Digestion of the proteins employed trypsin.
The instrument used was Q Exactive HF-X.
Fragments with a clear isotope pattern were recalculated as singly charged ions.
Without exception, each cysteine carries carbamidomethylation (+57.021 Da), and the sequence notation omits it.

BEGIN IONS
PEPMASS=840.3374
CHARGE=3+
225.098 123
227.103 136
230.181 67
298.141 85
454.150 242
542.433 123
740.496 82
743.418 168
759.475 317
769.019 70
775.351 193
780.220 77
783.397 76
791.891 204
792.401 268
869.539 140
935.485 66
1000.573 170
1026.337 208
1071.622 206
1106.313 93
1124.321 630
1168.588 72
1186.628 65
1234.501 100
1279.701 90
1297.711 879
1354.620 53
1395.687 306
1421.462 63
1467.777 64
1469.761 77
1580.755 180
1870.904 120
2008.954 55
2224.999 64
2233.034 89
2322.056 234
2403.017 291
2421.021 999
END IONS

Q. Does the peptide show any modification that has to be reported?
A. Affirmative: phosphorylation on S4, phosphorylation on S17, a heavy SILAC label on R19, a SILAC label on K20 and a SILAC label on K21.

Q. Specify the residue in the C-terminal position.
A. Lysine (K)

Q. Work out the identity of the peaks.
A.
m/z 1297.711: y11-H3PO4
m/z 1124.321: b10
m/z 1395.687: y11
m/z 454.150: b4-H3PO4
m/z 1026.337: b10-H3PO4
m/z 1071.622: y9-H3PO4
m/z 1000.573: y8-H3PO4
m/z 869.539: y7-H3PO4
m/z 227.103: internal PE
m/z 542.433: y4
m/z 225.098: b2
m/z 1106.313: b10-H2O
m/z 298.141: internal PEA
m/z 740.496: y6-H3PO4
m/z 780.220: b6
m/z 1469.761: y13-H3PO4
m/z 1421.462: b13

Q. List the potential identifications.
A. HSCS[Phospho]PMGDGDPEAMEES[Phospho]PR[Label:13C(6)]K[Label:2H(4)]K[Label:2H(4)] (0.98)

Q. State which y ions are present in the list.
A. y4 and y11.

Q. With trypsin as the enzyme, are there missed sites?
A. Count: 0.

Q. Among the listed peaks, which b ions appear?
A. b2, b6, b10 and b13.

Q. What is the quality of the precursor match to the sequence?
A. Taking 840.3377 as the calculated m/z, the error equals -0.3 ppm.